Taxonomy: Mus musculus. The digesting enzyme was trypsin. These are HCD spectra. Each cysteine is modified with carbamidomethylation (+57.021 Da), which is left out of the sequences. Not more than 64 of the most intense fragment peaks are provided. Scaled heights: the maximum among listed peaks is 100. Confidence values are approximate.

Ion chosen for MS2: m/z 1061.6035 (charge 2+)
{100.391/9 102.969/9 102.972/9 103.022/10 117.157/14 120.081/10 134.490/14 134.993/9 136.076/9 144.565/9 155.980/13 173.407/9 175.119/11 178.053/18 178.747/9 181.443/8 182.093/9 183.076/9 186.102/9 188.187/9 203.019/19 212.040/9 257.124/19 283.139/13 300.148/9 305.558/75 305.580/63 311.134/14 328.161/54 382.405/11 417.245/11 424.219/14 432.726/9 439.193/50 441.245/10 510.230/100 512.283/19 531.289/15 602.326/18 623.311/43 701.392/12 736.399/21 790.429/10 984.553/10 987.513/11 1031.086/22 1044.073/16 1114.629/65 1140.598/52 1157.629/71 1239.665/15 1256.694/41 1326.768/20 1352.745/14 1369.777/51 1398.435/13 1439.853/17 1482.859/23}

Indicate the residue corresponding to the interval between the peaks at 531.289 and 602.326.
The residue mass of alanine (A) is 71.037, which matches the gap of 71.037.

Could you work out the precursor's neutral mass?
By the relation M = (m/z − 1.00728) × 2, M is 2121.192 Da.

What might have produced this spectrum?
{"QAGAQALILVGLER(+0.98)VANLER": "90%"}

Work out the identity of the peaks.
175.119,y1+
182.093,b2-H2O+
183.076,b2-NH3+
257.124,b3+
311.134,b4-NH3+
328.161,b4+
417.245,y3+
439.193,b5-NH3+
510.230,b6-NH3+
531.289,y4+
602.326,y5+
623.311,b7-NH3+
701.392,y6+
736.399,b8-NH3+
987.513,y8+
1140.598,y10-NH3+
1157.629,y10+
1239.665,y11-NH3+
1256.694,y11+
1352.745,y12-NH3+
1369.777,y12+
1482.859,y13+

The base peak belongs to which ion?
m/z 510.230: b6-NH3+, the first 6 residues (QAGAQA), charge 1+ after loss of ammonia.

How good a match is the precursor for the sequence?
Against the calculated m/z of 1061.6026, the error is +0.9 ppm.

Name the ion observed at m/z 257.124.
m/z 257.124 is assigned as b3+, that is, the first 3 residues (QAG), charge 1+.